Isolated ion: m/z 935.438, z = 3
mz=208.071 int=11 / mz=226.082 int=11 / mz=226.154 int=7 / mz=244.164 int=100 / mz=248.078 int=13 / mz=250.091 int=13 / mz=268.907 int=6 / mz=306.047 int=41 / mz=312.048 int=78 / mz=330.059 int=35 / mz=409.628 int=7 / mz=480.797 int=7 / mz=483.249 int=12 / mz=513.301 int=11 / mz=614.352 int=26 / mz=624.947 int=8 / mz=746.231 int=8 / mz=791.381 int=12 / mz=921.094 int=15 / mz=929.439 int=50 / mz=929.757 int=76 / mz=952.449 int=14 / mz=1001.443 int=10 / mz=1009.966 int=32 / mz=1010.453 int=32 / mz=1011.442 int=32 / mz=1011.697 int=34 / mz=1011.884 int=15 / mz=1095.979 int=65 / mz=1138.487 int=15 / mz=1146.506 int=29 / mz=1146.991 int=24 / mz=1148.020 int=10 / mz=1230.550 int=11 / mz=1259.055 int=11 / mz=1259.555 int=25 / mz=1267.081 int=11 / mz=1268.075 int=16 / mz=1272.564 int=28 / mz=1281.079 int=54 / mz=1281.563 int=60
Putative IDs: no reliable match
Measured neutral mass: 2803.292 Da

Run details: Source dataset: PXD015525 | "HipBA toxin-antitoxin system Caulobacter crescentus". In terms of species, the sample is from Caulobacter vibrioides NA1000. Experimental condition: strain: NA1000; material: cells; genotype: wild type; time: exponential phase; medium: PYE; extract: SCX fraction, IMAC phosphopeptide enrichment. Protein digestion was performed with trypsin. Fragmentation was carried out by HCD, with Q Exactive as the instrument.